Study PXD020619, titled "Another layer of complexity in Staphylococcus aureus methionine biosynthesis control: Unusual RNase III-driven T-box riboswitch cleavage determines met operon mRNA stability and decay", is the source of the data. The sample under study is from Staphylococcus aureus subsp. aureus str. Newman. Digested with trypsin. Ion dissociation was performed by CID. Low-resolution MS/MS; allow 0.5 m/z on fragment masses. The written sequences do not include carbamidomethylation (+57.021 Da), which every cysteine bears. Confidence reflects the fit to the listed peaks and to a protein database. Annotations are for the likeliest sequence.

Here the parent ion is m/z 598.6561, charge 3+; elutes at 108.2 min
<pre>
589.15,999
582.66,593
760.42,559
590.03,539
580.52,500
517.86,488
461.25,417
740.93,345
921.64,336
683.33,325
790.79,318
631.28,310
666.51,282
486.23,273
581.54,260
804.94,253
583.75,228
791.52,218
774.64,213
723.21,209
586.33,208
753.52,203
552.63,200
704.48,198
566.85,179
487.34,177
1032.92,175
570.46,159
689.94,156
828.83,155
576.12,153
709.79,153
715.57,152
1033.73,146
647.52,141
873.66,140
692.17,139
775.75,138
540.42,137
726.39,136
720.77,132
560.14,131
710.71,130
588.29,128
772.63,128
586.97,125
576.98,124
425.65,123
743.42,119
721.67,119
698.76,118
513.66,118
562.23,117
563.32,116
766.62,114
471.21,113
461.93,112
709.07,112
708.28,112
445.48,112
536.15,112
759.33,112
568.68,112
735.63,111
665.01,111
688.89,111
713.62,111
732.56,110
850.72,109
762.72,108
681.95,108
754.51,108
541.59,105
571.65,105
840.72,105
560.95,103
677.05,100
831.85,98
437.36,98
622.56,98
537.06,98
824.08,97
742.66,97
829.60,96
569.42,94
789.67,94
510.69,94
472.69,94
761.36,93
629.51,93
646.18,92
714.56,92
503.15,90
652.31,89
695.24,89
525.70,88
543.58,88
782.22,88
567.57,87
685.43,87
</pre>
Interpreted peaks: 631.28 -> y5, 760.42 -> y6 +E, 437.36 -> y7²⁺ +I, 586.97 -> y10²⁺ +LDA, 921.64 -> b8, 461.25 -> b8²⁺, 517.86 -> b9²⁺ +I, 582.66 -> b10²⁺ +E, 689.94 -> b12²⁺ +NT, 761.36 -> y6 isotope
Call: VR[+10.0083]QDILDAIENTNFK[+8.0142]
Assignment confidence: near certain, 98%
Modifications: a heavy SILAC label on R2 and a heavy SILAC label on K15; Chemical formula: C65[13C]12H126N16[15N]6O26; Calculated monoisotopic mass: 1792.9438 Da; Protein match: Isoleucine--tRNA ligase (ileS, A6QG93); Order taken from the database: V1-I5, L6-A8, N11-T12, N13-K15